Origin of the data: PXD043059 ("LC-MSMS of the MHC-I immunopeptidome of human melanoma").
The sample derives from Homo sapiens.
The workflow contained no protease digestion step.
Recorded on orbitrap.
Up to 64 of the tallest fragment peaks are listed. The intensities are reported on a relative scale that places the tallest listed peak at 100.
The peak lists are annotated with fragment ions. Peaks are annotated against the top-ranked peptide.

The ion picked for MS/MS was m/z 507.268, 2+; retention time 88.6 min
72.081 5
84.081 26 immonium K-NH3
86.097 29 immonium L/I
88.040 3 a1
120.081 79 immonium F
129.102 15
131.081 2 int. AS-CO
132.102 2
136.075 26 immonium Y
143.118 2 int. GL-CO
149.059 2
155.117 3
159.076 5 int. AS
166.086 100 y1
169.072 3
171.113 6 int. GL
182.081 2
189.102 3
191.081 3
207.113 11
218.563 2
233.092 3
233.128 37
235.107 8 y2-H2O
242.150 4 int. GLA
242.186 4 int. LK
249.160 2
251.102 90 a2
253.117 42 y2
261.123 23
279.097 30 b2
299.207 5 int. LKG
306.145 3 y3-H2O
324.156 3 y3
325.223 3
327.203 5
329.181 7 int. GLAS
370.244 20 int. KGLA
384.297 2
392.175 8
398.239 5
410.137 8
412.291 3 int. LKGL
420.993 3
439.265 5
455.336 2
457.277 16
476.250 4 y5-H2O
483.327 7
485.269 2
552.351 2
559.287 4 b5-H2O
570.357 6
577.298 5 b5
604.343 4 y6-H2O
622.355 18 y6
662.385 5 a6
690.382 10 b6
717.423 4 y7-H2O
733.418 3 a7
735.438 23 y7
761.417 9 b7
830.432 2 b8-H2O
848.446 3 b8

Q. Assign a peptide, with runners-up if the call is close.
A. DYLKGLASF, probability 99%

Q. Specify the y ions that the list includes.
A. y1, y2, y3, y6 and y7.

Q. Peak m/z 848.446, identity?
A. It is b8 at m/z 848.446: the first 8 residues (DYLKGLAS), charge 1+.

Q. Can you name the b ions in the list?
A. b2, b5, b6, b7 and b8.

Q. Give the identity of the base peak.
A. m/z: 166.086 | Ion: y1 | Description: the last residue (F), charge 1+